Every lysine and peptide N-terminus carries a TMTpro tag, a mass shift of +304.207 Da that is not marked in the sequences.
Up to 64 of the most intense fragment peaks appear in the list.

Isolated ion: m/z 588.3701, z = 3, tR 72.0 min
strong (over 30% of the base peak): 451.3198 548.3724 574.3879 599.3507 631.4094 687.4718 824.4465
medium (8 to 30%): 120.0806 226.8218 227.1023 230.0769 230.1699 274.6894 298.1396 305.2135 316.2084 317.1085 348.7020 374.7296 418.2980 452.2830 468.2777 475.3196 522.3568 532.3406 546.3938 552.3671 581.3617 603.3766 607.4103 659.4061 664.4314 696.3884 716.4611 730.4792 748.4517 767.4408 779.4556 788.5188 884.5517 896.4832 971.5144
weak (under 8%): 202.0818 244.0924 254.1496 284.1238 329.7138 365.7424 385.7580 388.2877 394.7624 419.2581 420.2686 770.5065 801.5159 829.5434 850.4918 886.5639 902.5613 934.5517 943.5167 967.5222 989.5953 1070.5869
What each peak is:
y1 +K: 451.32
y2 +A: 522.36
y4 +PE: 748.45
y4++: 374.73
b1 +N: 419.26
b2 +I: 532.34
b3 +V: 631.41
b4 +V: 730.48
b5 +A: 801.52
b6 +T: 902.56
b6-H2O: 884.55
internal PEA: 298.14
whole tag: 305.21
Likeliest peptide: NIVVATLPEAK
ID confidence: 0.99
Mods: only the fixed ones
Intensity explained: 26%
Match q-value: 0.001
Protein: Uncharacterized protein (Bd1012, Q6MP53)
Location: 1261-1271
Organism: Bdellovibrio bacteriovorus
Measured neutral mass: 1762.088 Da
Order taken from the database: P8-E9

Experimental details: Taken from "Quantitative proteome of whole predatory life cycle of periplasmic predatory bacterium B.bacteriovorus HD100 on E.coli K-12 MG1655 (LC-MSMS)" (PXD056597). Source organism: Bdellovibrio bacteriovorus HD100. Sample details: strain: HD100 and K-12 MG1655; material: cell pellet; genotype: wild type; medium: Ca/HEPES buffer. Cleavage enzyme: trypsin. The spectra were recorded on Orbitrap Fusion Lumos.